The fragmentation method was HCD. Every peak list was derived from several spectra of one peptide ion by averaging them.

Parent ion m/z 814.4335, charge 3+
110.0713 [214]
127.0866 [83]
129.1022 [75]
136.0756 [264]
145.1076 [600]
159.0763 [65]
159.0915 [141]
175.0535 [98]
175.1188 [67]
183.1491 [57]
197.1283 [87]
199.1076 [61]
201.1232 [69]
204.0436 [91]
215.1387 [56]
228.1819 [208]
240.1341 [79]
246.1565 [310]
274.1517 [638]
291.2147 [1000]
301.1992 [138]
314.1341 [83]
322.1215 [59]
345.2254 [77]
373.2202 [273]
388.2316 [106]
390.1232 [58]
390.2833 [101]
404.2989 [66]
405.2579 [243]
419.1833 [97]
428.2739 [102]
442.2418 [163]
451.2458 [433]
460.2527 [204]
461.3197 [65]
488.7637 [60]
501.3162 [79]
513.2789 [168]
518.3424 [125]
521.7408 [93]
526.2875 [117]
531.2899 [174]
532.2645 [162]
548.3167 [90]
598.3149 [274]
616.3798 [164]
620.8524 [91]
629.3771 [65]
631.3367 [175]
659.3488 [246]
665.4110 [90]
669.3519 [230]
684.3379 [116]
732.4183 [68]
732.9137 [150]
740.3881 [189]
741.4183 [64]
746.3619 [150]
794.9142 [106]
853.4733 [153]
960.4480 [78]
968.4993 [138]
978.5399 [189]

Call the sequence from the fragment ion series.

Converting the precursor at m/z 814.4335 (3+) to neutral mass gives 2440.279 Da.

y ions: C-terminus first, starting mass water plus a proton (19.018):
y1 291.2147: +272.1969 = K(+144.10)
y(n) 451.2458: +160.0311 = a mass that would fit C + G
y(n) 598.3149: +147.0691 = F
y(n) 669.3519: +71.0370 = A
y(n) 740.3881: +71.0362 = A
y(n) 853.4733: +113.0852 = L/I
y(n) 968.4993: +115.0260 = D
Remaining mass between the last y ion and MH+: 1472.79 = an open gap

b ladder as read from the N-terminus, with a proton (1.007) as the base:
b1 274.1517: +273.1444 = E with the terminal +144.10
b2 373.2202: +99.0685 = V
b3 460.2527: +87.0325 = S
b4 531.2899: +71.0372 = A
b5 659.3488: +128.0589 = Q
b7 960.4480: +301.0992 = a mass that would fit D + W

Across the two ladders, b 960.4480 to the complement of y 968.4993: 513.35 = an open gap

These steps get as far as [iTRAQ4plex]-EVSAQ<gap 301.0992><gap 513.35>DLAAF<gap 160.0311>K[iTRAQ4plex], leaving the gaps open. Read L as L or I.

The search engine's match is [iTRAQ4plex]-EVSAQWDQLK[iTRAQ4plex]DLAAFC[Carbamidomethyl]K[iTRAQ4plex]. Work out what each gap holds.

- WD: calculated 301.106, observed 301.0992
- QLK[iTRAQ4plex]: calculated 513.340, observed 513.35
- C[Carbamidomethyl]: calculated 160.031, observed 160.0311
The whole peptide comes to 2440.279 Da, against 2440.279 measured.

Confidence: very strong, 99%
Identified fragments:
m/z 145.1076: whole tag
m/z 159.0763: int SA
m/z 159.0915: immonium W
m/z 246.1565: a1
m/z 274.1517: b1
m/z 291.2147: y1
m/z 345.2254: a2
m/z 373.2202: b2
m/z 388.2316: int K[iTRAQ4plex]D
m/z 442.2418: b3-18
m/z 451.2458: y2
m/z 460.2527: b3
m/z 501.3162: int LK[iTRAQ4plex]D
m/z 513.2789: b4-18
m/z 531.2899: b4
m/z 598.3149: y3
m/z 620.8524: y8^2
m/z 629.3771: int DQLK[iTRAQ4plex]
m/z 659.3488: b5
m/z 669.3519: y4
m/z 732.4183: y10-18^2
m/z 732.9137: y10-17^2
m/z 740.3881: y5
m/z 741.4183: y10^2
m/z 794.9142: b11^2
m/z 853.4733: y6
m/z 960.4480: b7
m/z 968.4993: y7